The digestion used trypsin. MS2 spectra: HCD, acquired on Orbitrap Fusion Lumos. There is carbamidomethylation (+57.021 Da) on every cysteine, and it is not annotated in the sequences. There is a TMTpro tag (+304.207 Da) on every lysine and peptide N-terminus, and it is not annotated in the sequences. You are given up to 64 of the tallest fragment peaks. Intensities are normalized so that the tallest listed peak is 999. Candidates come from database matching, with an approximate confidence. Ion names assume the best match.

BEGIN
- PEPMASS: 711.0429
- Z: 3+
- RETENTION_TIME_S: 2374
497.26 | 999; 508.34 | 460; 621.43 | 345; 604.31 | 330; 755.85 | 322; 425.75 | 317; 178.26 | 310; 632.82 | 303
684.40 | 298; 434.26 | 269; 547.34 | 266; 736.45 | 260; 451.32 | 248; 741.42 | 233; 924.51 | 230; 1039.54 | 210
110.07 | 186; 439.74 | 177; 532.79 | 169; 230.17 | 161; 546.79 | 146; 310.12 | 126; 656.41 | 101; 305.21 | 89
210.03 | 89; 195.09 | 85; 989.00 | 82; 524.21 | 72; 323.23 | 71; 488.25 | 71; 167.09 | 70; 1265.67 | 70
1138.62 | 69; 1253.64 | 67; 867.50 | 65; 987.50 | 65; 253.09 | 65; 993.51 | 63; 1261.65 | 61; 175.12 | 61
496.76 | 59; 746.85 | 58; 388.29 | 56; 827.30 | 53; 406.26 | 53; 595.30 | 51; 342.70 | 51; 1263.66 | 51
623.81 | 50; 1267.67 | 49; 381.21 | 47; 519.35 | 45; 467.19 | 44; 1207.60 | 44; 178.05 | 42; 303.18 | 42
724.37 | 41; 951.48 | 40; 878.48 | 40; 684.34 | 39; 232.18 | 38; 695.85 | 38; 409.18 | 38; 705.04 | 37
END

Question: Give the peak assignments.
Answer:
y1	451.32
y2	508.34
y3	621.43
y4	736.45
y5	867.50
y6	924.51
y7	1039.54
y8	1138.62
y9	1253.64
y10++	695.85
y11++	724.37
b1	434.26
b2	547.34
b3	684.40
b3++	342.70
b4	741.42
b5	878.48
b5++	439.74
b6	993.51
b6++	497.26
b7++	546.79
b8	1207.60
b8++	604.31
b9++	632.82
b11++	755.85
b6-H2O++	488.25
b8-H2O++	595.30
b9-H2O++	623.81
b11-H2O++	746.85
a1	406.26
a2	519.35
a3	656.41
prec-H2O+++	705.04
int. HG-CO	167.09
int. HG	195.09
int. HD	253.09
int. GHD	310.12
int. GHDV	409.18
int. HDVD	467.19
H immonium	110.07
tag ion	305.21

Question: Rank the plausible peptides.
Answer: EIHGHDVDGMDLGK (confidence 0.99)

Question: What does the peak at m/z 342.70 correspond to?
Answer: mz=342.70; ion=b3++; description=the first 3 residues (EIH), charge 2+